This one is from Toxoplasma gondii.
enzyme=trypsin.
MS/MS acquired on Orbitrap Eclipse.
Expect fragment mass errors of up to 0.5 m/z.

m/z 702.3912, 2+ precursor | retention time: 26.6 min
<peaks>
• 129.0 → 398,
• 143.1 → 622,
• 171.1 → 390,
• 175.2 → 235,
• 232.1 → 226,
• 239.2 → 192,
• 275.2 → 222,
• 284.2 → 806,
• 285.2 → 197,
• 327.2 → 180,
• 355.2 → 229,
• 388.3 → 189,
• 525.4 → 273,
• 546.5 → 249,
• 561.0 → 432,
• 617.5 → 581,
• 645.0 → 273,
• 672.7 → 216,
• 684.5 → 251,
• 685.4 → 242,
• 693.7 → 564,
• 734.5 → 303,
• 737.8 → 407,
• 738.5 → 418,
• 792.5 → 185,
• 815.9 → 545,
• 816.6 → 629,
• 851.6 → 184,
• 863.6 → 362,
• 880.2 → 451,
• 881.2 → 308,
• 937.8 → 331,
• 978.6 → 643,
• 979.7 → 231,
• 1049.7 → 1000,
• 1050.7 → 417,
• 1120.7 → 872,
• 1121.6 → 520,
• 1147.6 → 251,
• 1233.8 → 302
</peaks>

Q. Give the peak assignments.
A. 275.2 (y2 +KK), 388.3 (y3 +I), 546.5 (y5 +GT), 734.5 (y7 +ST), 863.6 (y8 +E), 978.6 (y9 +D), 1049.7 (y10 +A), 525.4 (y10++), 1120.7 (y11 +A), 561.0 (y11++), 1233.8 (y12 +L), 617.5 (y12++), 171.1 (b2 +GI), 284.2 (b3 +L), 355.2 (b4 +A), 143.1 (a2), 327.2 (a4), 693.7 (p-H2O++), 979.7 (y9 M+1), 1050.7 (y10 M+1), 1121.6 (y11 M+1)

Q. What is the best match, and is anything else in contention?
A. GILAADESTGTIKK
Reliability: confident, 99%